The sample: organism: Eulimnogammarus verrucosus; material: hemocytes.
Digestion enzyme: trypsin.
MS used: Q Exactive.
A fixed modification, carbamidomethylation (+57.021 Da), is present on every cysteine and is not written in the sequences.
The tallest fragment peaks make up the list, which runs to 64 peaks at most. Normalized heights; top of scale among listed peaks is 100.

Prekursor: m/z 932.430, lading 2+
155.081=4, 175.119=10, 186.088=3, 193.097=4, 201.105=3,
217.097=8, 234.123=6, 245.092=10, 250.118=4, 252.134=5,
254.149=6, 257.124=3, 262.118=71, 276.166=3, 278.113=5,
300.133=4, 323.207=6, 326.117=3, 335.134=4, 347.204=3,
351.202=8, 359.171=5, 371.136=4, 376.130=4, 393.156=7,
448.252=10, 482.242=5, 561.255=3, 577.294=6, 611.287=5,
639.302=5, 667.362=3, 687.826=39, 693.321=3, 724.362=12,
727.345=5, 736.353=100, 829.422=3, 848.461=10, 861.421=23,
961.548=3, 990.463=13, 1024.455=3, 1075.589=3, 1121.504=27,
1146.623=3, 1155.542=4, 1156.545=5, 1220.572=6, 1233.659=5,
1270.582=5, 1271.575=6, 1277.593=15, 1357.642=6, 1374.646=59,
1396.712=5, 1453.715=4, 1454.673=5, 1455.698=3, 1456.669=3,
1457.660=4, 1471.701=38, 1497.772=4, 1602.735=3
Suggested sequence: FNMPPGVMEHFETATR 0.99
Modified residues: none | Explained intensity: 78% | Cleavages seen: 14 of 15 | Order not fixed by the main ion series: F1-N2
Peaks accounted for:
155.081=4 <int PG>, 175.119=10 <y1>, 186.088=3 <unassigned>, 193.097=4 <unassigned>, 201.105=3 <unassigned>,
217.097=8 <unassigned>, 234.123=6 <a2>, 245.092=10 <b2-17>, 250.118=4 <unassigned>, 252.134=5 <int PPG>,
254.149=6 <int PGV>, 257.124=3 <unassigned>, 262.118=71 <b2>, 276.166=3 <y2>, 278.113=5 <unassigned>,
300.133=4 <unassigned>, 323.207=6 <unassigned>, 326.117=3 <unassigned>, 335.134=4 <unassigned>, 347.204=3 <y3>,
351.202=8 <int PPGV>, 359.171=5 <unassigned>, 371.136=4 <unassigned>, 376.130=4 <b3-17>, 393.156=7 <b3>,
448.252=10 <y4>, 482.242=5 <int PPGVM>, 561.255=3 <y9^2>, 577.294=6 <y5>, 611.287=5 <int PPGVME>,
639.302=5 <y11^2>, 667.362=3 <unassigned>, 687.826=39 <y12^2>, 693.321=3 <unassigned>, 724.362=12 <y6>,
727.345=5 <y13-18^2>, 736.353=100 <y13^2>, 829.422=3 <unassigned>, 848.461=10 <unassigned>, 861.421=23 <y7>,
961.548=3 <unassigned>, 990.463=13 <y8>, 1024.455=3 <unassigned>, 1075.589=3 <unassigned>, 1121.504=27 <y9>,
1146.623=3 <unassigned>, 1155.542=4 <unassigned>, 1156.545=5 <unassigned>, 1220.572=6 <y10>, 1233.659=5 <unassigned>,
1270.582=5 <unassigned>, 1271.575=6 <unassigned>, 1277.593=15 <y11>, 1357.642=6 <unassigned>, 1374.646=59 <y12>,
1396.712=5 <unassigned>, 1453.715=4 <unassigned>, 1454.673=5 <y13-17>, 1455.698=3 <unassigned>, 1456.669=3 <unassigned>,
1457.660=4 <unassigned>, 1471.701=38 <y13>, 1497.772=4 <unassigned>, 1602.735=3 <y14>